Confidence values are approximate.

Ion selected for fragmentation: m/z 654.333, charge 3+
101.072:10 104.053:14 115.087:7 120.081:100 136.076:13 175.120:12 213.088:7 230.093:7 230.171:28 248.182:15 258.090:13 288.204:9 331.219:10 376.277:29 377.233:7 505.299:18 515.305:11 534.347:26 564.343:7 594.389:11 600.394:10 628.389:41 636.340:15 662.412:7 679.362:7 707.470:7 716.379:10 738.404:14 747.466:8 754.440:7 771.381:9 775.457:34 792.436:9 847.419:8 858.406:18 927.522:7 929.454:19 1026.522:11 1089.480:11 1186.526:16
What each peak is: [(175.120, "y1 +R"), (771.381, "y7"), (858.406, "y8 +S"), (929.454, "y9 +A"), (1089.480, "y10 +C[Carbamidomethyl]"), (1186.526, "y11 +P"), (331.219, "b1 +[TMT6plex]-T"), (515.305, "b3 +PS"), (628.389, "b4 +L"), (775.457, "b5 +F"), (600.394, "a4"), (747.466, "a5"), (258.090, "internal PC[Carbamidomethyl]"), (120.081, "F immonium"), (230.171, "intact tag")]
Peptide: [TMT6plex]-TPSLFPC[Carbamidomethyl]ASGAFSSFR (prob. 0.99)
Mods: a TMT 6/10/11-plex tag on the N-terminus and carbamidomethylation on C7
Matched intensity: 55%
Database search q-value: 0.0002
From protein: Galectin-3-binding protein (Lgals3bp, O70513)
Position in protein: 544-559
Species: Rattus norvegicus
Neutral mass: 1959.977 Da
Order taken from the database: P2-S3, G10-F15

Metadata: Sample from Rattus norvegicus. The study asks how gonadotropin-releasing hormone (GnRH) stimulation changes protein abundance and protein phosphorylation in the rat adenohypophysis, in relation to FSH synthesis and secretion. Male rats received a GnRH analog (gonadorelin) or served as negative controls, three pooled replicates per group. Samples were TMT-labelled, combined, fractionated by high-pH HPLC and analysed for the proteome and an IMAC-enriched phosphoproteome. Recorded for this sample: material: adenohypophysis; multiplexed conditions: negative control and GnRH (gonadorelin) treated. Enzyme: trypsin. The mass spectrometer used was Q Exactive HF, with HCD as the fragmentation method.